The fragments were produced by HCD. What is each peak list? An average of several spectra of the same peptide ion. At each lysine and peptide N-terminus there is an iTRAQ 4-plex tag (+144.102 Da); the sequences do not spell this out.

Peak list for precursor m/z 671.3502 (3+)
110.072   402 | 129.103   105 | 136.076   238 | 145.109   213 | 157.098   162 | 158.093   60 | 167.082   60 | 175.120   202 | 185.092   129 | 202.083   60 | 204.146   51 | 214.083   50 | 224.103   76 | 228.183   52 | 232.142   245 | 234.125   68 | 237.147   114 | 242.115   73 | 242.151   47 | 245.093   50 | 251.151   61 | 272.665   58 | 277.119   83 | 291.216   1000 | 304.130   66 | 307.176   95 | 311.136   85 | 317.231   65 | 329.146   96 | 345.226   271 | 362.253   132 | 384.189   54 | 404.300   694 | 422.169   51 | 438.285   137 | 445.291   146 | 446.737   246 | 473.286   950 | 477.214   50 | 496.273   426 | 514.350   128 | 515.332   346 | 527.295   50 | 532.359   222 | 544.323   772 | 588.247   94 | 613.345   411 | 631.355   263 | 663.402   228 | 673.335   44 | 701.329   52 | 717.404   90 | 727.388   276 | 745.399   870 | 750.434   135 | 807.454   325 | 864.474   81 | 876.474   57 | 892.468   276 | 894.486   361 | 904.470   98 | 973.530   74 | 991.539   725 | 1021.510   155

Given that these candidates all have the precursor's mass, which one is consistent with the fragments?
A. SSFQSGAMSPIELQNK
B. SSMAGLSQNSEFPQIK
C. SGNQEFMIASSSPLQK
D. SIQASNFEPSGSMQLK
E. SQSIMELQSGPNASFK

Candidate D.

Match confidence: confident
Peak labels: 291.216 y(1), 404.300 y(2), 532.359 y(3), 663.402 y(4), 750.434 y(5), 807.454 y(6), 894.486 y(7), 991.539 y(8), 496.273 y(8)++, 232.142 b(1), 345.226 b(2), 473.286 b(3), 544.323 b(4), 631.355 b(5), 745.399 b(6), 892.468 b(7), 1021.510 b(8), 514.350 y(3)-H2O, 515.332 y(3)-NH3, 876.474 y(7)-H2O, 973.530 y(8)-H2O, 527.295 b(4)-NH3, 613.345 b(5)-H2O, 727.388 b(6)-H2O, 204.146 a(1), 317.231 a(2), 445.291 a(3), 717.404 a(6), 864.474 a(7), 157.098 internal PS-CO, 167.082 internal PS-H2O, 185.092 internal PS, 202.083 internal SN, 224.103 internal PSG-H2O, 242.115 internal PSG, 242.151 internal IQ, 277.119 internal FE, 329.146 internal PSGS, 588.247 internal PSGSMQ, 145.109 intact tag